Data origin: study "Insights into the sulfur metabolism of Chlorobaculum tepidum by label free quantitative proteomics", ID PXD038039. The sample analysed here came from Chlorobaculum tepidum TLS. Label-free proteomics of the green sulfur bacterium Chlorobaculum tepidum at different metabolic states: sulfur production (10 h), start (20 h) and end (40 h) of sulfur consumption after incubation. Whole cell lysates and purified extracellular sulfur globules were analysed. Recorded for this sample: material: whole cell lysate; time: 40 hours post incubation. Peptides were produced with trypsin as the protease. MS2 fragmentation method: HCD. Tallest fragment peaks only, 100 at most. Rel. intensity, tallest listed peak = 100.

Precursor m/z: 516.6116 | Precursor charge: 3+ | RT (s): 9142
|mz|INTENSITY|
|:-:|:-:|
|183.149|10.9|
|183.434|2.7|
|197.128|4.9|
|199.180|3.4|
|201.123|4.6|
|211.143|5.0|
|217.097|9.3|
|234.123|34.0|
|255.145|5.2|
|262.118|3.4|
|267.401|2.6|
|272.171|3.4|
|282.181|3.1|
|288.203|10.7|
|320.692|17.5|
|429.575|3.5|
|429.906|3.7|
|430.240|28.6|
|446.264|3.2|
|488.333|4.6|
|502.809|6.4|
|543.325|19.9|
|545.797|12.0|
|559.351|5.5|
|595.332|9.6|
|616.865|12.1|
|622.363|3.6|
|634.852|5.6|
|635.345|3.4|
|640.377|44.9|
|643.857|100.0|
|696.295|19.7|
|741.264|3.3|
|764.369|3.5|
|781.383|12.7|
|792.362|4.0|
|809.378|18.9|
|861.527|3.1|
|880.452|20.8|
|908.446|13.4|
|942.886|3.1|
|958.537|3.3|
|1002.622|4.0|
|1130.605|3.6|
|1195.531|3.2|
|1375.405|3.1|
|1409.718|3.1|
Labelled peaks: y12++ = 643.86, y6 = 640.38, a2 = 234.12, y4 = 430.24, a8 = 880.45, y5 = 543.33, b6 = 696.30, b7 = 809.38, y6++ = 320.69, b8 = 908.45, a7 = 781.38, y10++ = 545.80, internal PL-CO = 183.15, y11++ = 595.33, y12-H2O++ = 634.85, y2-NH3 = 255.15, internal PL = 211.14, internal PV = 197.13, y12+++ isotope = 429.91, y6-H2O = 622.36, y12+++ = 429.58, y12-NH3++ = 635.35, b2 = 262.12, y2 = 272.17, internal PLA = 282.18
Ranked matches:
1. NFPVSELVPLASPR and a sodium ion in place of a proton (+21.982 Da), position not fixed by the fragments | fairly high, 90%
Source protein: Aspartate-semialdehyde dehydrogenase (asd, Q8KB62) | Residues: 30-43 | Species: Chlorobaculum tepidum | Neutral mass: 1546.813 Da